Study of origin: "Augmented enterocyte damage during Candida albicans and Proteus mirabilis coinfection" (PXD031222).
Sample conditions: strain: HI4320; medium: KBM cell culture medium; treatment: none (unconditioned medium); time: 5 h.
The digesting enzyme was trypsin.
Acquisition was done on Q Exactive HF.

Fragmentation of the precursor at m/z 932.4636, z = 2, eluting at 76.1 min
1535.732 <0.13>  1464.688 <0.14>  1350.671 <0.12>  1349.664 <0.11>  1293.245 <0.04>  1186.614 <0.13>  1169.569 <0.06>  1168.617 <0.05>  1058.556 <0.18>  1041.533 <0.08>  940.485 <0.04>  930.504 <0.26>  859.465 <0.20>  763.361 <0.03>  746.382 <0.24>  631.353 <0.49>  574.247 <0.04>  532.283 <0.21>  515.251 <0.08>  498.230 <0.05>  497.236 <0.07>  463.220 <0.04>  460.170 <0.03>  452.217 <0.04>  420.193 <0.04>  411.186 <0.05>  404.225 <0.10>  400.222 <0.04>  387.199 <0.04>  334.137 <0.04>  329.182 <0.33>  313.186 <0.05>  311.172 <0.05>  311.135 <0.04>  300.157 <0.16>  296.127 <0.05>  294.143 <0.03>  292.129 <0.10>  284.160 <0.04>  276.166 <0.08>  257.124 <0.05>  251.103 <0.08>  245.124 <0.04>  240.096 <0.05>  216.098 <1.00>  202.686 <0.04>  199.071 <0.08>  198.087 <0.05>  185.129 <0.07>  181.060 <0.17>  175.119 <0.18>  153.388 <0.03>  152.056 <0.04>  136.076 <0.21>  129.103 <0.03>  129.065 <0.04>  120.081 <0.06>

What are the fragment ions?
  175.12 y1
  276.17 y2
  404.23 y3
  532.28 y4
  631.35 y5
  746.38 y6
  859.47 y7
  930.50 y8
  1058.56 y9
  1186.61 y10
  1349.66 y11
  1464.69 y12
  1535.73 y13
  216.10 b2
  329.18 b3
  400.22 b4
  515.25 b5
  387.20 y3-NH3
  1041.53 y9-NH3
  1168.62 y10-H2O
  198.09 b2-H2O
  199.07 b2-NH3
  311.17 b3-H2O
  497.24 b5-H2O
  185.13 internal LA
  257.12 internal QQ
  292.13 internal YQ
  300.16 internal LAD
  313.19 internal QLA
  463.22 internal LADY
  136.08 Y immonium
  1350.67 y11+i

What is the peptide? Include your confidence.
SQLADYQQALDVQQTR - 0.99

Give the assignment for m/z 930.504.
At m/z 930.504: y8, corresponding to the last 8 residues (ALDVQQTR), charge 1+.

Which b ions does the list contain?
b2, b3, b4 and b5.

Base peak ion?
m/z 216.098: b2, the first 2 residues (SQ), charge 1+.

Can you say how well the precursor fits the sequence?
theoretical_mz=932.4634; error=+0.2 ppm.